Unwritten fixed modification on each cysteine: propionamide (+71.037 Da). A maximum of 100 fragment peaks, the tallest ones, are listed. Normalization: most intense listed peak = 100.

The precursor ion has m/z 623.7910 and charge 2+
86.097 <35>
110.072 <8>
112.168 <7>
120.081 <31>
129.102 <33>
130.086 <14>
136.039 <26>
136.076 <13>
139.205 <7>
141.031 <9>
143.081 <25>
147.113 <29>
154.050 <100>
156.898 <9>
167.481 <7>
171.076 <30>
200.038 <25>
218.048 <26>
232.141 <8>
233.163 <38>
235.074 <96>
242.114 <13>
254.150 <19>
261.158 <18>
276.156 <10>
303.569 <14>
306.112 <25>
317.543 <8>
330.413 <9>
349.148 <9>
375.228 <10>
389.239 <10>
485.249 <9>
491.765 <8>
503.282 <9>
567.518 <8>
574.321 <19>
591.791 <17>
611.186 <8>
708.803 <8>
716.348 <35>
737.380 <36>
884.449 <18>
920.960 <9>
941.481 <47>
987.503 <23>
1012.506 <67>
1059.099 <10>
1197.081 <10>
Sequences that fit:
1) SM[Oxidation]AGFYANLEK [99%]
Chemical formula: C55H83N13O18S; Calculated mass: 1245.5700 Da; Precursor error: -2.0 ppm; Share of listed intensity explained: 53%; Backbone bonds with an ion: 9 of 10; Source protein: StAR-related lipid transfer protein 5 (STARD5, A1A4M6); Protein positions: 196-206; Order taken from the database: S1-M2
Ions assigned: 147.113 = y1 | 276.156 = y2 | 389.239 = y3 | 503.282 = y4 | 574.321 = y5 | 737.380 = y6 | 884.449 = y7 | 941.481 = y8 | 1012.506 = y9 | 235.074 = b2 | 306.112 = b3 | 129.102 = y1-H2O | 130.086 = y1-NH3 | 171.076 = b2-CH4SO | 242.114 = b3-CH4SO | 591.791 = p-CH4SO^2+ | 349.148 = internal YAN | 86.097 = imm(L/I) | 120.081 = imm(F) | 136.076 = imm(Y)

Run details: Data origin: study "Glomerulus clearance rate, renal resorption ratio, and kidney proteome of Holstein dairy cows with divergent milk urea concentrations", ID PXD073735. Biological source: Bos taurus. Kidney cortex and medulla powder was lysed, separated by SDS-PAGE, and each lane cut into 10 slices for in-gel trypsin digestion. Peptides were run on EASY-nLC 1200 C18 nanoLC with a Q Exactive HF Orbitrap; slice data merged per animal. The sample: strain: German Holstein; material: kidney cortex and medulla; medium: total mixed ration, 15% crude protein. Digestion: trypsin. Source instrument: Q Exactive HF.